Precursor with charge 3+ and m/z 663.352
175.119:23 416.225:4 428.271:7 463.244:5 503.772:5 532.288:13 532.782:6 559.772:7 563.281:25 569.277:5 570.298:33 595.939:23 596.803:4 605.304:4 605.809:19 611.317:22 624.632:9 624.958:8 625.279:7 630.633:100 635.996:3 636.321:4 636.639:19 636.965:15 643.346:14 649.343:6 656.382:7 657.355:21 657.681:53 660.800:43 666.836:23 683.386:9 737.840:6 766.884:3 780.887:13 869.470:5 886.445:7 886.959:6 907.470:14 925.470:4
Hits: {"GPRPIREAGEPGDVEPRR": "60%"}
Peak annotations:
m/z 175.119: y1
m/z 428.271: y3
m/z 656.382: y5
m/z 925.470: y8
m/z 463.244: y8++
m/z 532.288: b10++
m/z 666.836: b13++
m/z 780.887: b15++
m/z 907.470: b17++
m/z 657.355: parent-H2O+++
m/z 657.681: parent-NH3+++

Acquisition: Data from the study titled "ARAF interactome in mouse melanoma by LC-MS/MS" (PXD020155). Species of origin: Mus musculus. The proteins underwent trypsin digestion. MS2 spectra: HCD, acquired on Q Exactive HF-X.